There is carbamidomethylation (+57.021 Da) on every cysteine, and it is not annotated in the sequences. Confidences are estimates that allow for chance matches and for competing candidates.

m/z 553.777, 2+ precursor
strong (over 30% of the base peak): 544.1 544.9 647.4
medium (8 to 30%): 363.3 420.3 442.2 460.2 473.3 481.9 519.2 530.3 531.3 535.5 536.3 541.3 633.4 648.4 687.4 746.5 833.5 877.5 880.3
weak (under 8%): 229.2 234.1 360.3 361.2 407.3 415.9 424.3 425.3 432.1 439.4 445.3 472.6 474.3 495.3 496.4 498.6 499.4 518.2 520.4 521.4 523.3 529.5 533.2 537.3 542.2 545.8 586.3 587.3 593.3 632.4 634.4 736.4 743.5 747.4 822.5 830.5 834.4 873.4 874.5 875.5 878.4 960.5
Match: GSESVVQWSK, confident, 99%
PTMs: none; Calculated monoisotopic mass: 1105.5404 Da; Bonds covered: 7 of 9; Precursor neutral mass: 1105.539 Da; Residues whose order the peaks leave open: G1-S2, V6-Q7
Peak annotations: 544.9 precursor-H2O 2+, 647.4 y5, 442.2 b5-H2O, 460.2 b5, 531.3 y4-NH3 or a6, 420.3 y3, 833.5 y7, 746.5 y6, 530.3 y4-H2O, 648.4 y5 13C, 687.4 b7, 481.9 y8 2+, 541.3 b6-H2O, 873.4 b8, 960.5 b9, 747.4 y6 13C, 874.5 b8 13C, 234.1 y2, 834.4 y7 13C

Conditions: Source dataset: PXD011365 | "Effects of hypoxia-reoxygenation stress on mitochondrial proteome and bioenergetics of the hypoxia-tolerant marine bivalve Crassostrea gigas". The sample was sourced from Magallana gigas. Conditions of this sample: material: gill mitochondria; extract: phosphoprotein-enriched mitochondrial proteins. The digest was prepared with trypsin. Expect fragment mass errors of up to 0.5 m/z.